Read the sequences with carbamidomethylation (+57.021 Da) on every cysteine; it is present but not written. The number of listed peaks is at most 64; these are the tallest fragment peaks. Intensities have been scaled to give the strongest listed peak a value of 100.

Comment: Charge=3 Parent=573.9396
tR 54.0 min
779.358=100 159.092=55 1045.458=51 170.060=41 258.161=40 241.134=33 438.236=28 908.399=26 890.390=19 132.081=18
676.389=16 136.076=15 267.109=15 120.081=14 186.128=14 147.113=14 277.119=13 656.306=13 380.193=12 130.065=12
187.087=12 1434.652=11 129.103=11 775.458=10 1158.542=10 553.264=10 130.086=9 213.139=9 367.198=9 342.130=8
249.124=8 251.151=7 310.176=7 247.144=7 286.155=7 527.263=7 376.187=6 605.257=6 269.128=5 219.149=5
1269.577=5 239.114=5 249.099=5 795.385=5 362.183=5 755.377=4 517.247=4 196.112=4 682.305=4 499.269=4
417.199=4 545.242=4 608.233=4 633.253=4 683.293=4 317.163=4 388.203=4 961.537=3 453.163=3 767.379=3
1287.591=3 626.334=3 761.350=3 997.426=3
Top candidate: WVFEIHEPEDAGYK
Probability correct: 99%
Competing matches: n/a
PTMs: none | Molecular formula: C81H110N18O24 | Theoretical neutral mass: 1718.7940 Da | Mass error: +1.7 ppm | Share of listed intensity explained: 69% | Bond coverage: 12 of 13 | Stretches of unproven order: W1-V2
Peak annotations:
779.358=100[y7+] 159.092=55[Imm-W] 1045.458=51[y9+] 170.060=41[n/a] 258.161=40[a2+] 241.134=33[n/a] 438.236=28[y4+] 908.399=26[y8+] 890.390=19[y8-H2O+] 132.081=18[n/a]
676.389=16[n/a] 136.076=15[Imm-Y] 267.109=15[int(HE)] 120.081=14[Imm-F] 186.128=14[n/a] 147.113=14[y1+] 277.119=13[int(FE)] 656.306=13[n/a] 380.193=12[int(EIH)] 130.065=12[n/a]
187.087=12[n/a] 1434.652=11[y12+] 129.103=11[y1-H2O+] 775.458=10[n/a] 1158.542=10[y10+] 553.264=10[y5+] 130.086=9[y1-NH3+] 213.139=9[n/a] 367.198=9[y3+] 342.130=8[int(PED)]
249.124=8[int(FE-CO)] 251.151=7[int(IH)] 310.176=7[y2+] 247.144=7[int(VF)] 286.155=7[b2+] 527.263=7[int(FEIH)] 376.187=6[int(VFE)] 605.257=6[n/a] 269.128=5[n/a] 219.149=5[int(VF-CO)]
1269.577=5[y11-H2O+] 239.114=5[int(HE-CO)] 249.099=5[int(HE-H2O)] 795.385=5[n/a] 362.183=5[int(EIH-H2O)] 755.377=4[n/a] 517.247=4[n/a] 196.112=4[n/a] 682.305=4[y6+] 499.269=4[n/a]
417.199=4[n/a] 545.242=4[n/a] 608.233=4[n/a] 633.253=4[int(PEDAGY)] 683.293=4[n/a] 317.163=4[n/a] 388.203=4[n/a] 961.537=3[n/a] 453.163=3[n/a] 767.379=3[n/a]
1287.591=3[y11+] 626.334=3[n/a] 761.350=3[y7-H2O+] 997.426=3[n/a]

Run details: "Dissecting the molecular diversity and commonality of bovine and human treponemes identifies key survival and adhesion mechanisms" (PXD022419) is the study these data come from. Proteins were digested with trypsin. Source instrument: Q Exactive.